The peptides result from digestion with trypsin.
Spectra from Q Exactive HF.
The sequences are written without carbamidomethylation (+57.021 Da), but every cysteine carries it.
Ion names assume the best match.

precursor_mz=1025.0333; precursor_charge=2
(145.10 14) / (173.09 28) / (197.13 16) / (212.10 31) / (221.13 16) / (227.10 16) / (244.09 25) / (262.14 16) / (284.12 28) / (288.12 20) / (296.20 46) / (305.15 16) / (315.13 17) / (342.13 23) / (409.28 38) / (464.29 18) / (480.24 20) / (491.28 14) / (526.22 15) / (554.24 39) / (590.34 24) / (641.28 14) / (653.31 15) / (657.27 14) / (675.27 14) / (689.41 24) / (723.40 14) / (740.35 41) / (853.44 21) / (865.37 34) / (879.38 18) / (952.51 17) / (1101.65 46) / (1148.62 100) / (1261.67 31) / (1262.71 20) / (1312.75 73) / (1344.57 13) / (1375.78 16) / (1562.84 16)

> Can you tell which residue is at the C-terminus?
Lysine [K].

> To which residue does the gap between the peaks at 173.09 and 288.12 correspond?
The spacing of 115.03 matches aspartate (D), whose residue mass is 115.03.

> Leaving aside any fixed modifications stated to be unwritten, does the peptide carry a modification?
No modification to report.

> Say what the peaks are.
262.14	y2 +DK
554.24	y4 +YE
653.31	y5 +V
740.35	y6 +S
853.44	y7 +I
952.51	y8 +V
1148.62	y10 +PV
1562.84	y14
173.09	b2 +TA
288.12	b3 +D
675.27	b7
526.22	b6-H2O
657.27	b7-H2O
145.10	a2
296.20	internal PVV
315.13	internal ADQ
409.28	internal IPVV

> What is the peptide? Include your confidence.
TADQAGMIIPVVISVYEDK (confidence 0.99)